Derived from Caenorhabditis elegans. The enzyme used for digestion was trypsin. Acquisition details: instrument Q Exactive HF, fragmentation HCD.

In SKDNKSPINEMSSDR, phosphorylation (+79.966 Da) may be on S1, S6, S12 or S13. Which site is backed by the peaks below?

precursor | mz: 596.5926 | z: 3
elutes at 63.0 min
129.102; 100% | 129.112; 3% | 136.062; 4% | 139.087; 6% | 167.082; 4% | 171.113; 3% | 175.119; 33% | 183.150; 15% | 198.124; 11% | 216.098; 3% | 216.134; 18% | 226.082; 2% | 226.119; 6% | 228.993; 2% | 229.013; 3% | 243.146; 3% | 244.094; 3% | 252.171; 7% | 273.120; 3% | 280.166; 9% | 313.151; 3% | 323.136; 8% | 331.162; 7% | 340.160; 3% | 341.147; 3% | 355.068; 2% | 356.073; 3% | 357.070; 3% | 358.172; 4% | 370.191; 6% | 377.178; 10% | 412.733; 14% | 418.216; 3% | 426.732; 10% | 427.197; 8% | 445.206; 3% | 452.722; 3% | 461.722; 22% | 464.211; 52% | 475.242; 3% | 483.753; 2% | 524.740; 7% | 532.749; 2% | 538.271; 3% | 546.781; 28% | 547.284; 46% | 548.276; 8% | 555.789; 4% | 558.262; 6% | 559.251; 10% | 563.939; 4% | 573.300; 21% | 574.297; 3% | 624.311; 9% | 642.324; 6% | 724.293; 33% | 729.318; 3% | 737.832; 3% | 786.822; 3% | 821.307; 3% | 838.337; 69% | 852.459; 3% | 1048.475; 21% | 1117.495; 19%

The modified residue is S6: SKDNKS[+79.9663]PINEMSSDR. On the basis of b2 at 216.134, b3 at 331.162 and b5 at 573.300, the site that fits is S6, not S1. y4 at 464.211, y6 at 724.293 and y7 at 838.337 can be explained by S6 but not by S12. ion(s): y4 at 464.211, y6 at 724.293 and y7 at 838.337 | fits: S6 | does not fit: S13.

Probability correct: 0.99
Fragment assignments: y1 at 175.12; y3 at 377.18; y4 at 464.21; y6 at 724.29; y7 at 838.34; y9 at 1048.48; y9^2+ at 524.74; y13^2+ at 786.82; b2 at 216.13; b3 at 331.16; b4 at 445.21; b5 at 573.30; y2-17 at 273.12; y7-17 at 821.31; y10-98 at 1117.50; y10-98^2+ at 559.25; y13-98^2+ at 737.83; b2-18 at 198.12; b3-18 at 313.15; b4-18 at 427.20; b6-98 at 642.32; b7-98^2+ at 370.19; b8-98 at 852.46; b8-98^2+ at 426.73; b9-98^2+ at 483.75; b10-98^2+ at 548.28; precursor-98^3+ at 563.94; int NE-28 at 216.10; int NE-18 at 226.08; int NK at 243.15; int NE at 244.09; int KDN at 358.17; immonium R at 129.11